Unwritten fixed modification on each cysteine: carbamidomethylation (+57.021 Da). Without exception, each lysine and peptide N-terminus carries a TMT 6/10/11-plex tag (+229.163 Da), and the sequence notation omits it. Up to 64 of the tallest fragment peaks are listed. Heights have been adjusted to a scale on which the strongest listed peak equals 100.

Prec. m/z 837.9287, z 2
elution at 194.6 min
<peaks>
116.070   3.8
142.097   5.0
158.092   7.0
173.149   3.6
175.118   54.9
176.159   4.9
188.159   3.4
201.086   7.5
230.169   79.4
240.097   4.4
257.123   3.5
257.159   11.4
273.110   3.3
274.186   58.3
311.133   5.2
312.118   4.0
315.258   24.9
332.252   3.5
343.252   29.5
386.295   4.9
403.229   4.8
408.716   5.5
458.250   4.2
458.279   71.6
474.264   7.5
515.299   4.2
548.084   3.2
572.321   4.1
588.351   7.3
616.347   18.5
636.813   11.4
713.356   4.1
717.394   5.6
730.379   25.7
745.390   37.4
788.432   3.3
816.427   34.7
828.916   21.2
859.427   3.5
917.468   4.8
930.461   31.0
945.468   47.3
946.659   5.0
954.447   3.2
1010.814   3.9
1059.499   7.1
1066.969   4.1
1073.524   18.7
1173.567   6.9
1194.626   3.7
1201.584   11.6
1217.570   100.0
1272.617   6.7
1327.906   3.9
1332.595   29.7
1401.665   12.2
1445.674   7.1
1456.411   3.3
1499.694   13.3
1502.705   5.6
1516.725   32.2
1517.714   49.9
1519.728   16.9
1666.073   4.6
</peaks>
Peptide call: LDGTEAEQQAEVR
Est. probability: 0.99
PTMs: only the fixed ones; Molecular formula: C66[13C]4H116N19[15N]O27; Precursor mass error: +0.3 ppm; Explained intensity: 77%; Bonds covered: 12 of 12; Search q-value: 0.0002
Assigned peaks:
1217.570  y11
230.169  cleaved tag
458.279  b2
274.186  y2
175.118  y1
945.468  b7
745.390  b5
816.427  b6
930.461  y8
1332.595  y12
343.252  b1
730.379  y6
315.258  a1
828.916  parent-H2O^2
1073.524  b8
616.347  b4
1401.665  b11
1201.584  b9
257.159  y2-NH3
474.264  y4
201.086  EA internal
588.351  a4
1059.499  y9
158.092  y1-NH3
1272.617  b10
717.394  a5
403.229  y3
917.468  a7
515.299  b3
713.356  y6-NH3
257.123  QQ internal
859.427  y7
788.432  a6

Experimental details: Sample species: Chlamydomonas reinhardtii. Recorded for this sample: method: TMT 6-plex, Q Exactive Plus. The proteins had been digested by trypsin. Fragmentation = HCD.